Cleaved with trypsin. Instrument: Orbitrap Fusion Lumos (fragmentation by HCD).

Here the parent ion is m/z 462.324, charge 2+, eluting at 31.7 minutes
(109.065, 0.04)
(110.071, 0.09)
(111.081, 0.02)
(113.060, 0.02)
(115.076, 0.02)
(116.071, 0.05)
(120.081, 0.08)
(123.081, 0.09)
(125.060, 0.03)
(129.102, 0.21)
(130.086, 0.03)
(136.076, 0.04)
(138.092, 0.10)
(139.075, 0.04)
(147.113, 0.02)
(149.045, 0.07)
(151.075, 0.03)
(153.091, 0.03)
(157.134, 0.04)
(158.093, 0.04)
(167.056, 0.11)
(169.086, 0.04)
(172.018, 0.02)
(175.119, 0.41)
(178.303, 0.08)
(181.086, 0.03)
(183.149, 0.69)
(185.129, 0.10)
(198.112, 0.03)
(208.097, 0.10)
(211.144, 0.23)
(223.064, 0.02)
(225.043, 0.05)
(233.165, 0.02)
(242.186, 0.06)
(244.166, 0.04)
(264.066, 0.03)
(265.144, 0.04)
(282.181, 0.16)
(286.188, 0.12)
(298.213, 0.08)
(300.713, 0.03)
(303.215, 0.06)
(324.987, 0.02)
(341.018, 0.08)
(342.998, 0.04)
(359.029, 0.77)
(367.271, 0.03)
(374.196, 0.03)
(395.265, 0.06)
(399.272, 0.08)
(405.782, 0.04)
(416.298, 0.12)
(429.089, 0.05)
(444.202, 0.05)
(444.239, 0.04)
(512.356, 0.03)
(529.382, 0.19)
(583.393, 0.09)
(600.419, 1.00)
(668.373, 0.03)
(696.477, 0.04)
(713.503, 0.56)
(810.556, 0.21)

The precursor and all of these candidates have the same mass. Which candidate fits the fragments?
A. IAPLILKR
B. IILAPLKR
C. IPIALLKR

C = IPIALLKR. A count of matched b and y ions gives 9 for A, 5 for B and 11 for C.

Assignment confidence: almost certain, 99%
What each peak is: 157.134 (int IA-28), 158.093 (y1-17), 175.119 (y1), 183.149 (a2), 185.129 (int IA), 211.144 (b2), 242.186 (int LK), 282.181 (int PIA), 286.188 (y2-17), 298.213 (int IAL), 300.713 (y5^2), 303.215 (y2), 367.271 (a4), 395.265 (b4), 399.272 (y3-17), 405.782 (y7^2), 416.298 (y3), 512.356 (y4-17), 529.382 (y4), 583.393 (y5-17), 600.419 (y5), 696.477 (y6-17), 713.503 (y6), 810.556 (y7)